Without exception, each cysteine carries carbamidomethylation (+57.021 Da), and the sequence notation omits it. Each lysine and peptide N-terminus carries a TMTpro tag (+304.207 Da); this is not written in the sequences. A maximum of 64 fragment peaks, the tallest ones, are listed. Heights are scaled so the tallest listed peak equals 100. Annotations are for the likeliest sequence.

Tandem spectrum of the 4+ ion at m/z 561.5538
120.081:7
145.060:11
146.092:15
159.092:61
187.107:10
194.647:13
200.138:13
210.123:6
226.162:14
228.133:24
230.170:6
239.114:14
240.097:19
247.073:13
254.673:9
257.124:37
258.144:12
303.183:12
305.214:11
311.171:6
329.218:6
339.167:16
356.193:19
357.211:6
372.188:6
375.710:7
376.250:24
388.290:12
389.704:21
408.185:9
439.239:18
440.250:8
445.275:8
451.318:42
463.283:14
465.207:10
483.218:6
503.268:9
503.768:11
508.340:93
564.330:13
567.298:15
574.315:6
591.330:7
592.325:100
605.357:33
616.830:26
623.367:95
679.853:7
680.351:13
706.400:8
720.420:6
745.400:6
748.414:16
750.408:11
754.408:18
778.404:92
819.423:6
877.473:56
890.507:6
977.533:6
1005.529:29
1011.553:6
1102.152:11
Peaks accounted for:
  451.318 y1 +K
  226.162 y1++
  508.340 y2 +G
  254.673 y2++
  623.367 y3 +D
  754.408 y4 +M
  1011.553 y7 +SGL
  376.250 b1 +A
  463.283 b2 +S
  592.325 b3 +E
  778.404 b4 +W
  877.473 b5 +V
  1005.529 b6 +Q
  605.357 y3-H2O
  303.183 y3-H2O++
  445.275 b2-H2O
  574.315 b3-H2O
  564.330 a3
  750.408 a4
  977.533 a6
  145.060 internal SG
  187.107 internal VS
  200.138 internal VQ-CO
  228.133 internal VQ
  247.073 internal MD
  257.124 internal QQ
  258.144 internal SGL
  356.193 internal VQQ
  357.211 internal VSGL
  372.188 internal QVSG
  159.092 Imm-W
  305.214 intact tag
First choice: ASEWVQQVSGLMDGK
Match confidence: very high, 99%
Not ruled out: none found
Mods: only the fixed ones
Calculated mass: 2242.1913 Da
Mass error: -2.3 ppm
Share of listed intensity explained: 72%
Bonds covered: 11 of 14
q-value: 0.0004
Protein: Alanine--tRNA ligase, cytoplasmic (AARS1, P49588)
Location: 916-930
Measured neutral mass: 2242.186 Da

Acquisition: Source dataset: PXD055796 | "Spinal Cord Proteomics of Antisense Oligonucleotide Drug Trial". Sample origin: Homo sapiens. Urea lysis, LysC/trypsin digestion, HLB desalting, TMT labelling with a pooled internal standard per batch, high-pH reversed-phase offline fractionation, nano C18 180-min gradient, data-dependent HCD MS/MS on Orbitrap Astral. The sample: run type: fraction series; material: spinal cord tissue; extract: high-pH reversed-phase peptide fraction; fraction: 05. The protease used was trypsin. The instrument in this experiment was Orbitrap Astral; ions were fragmented by HCD.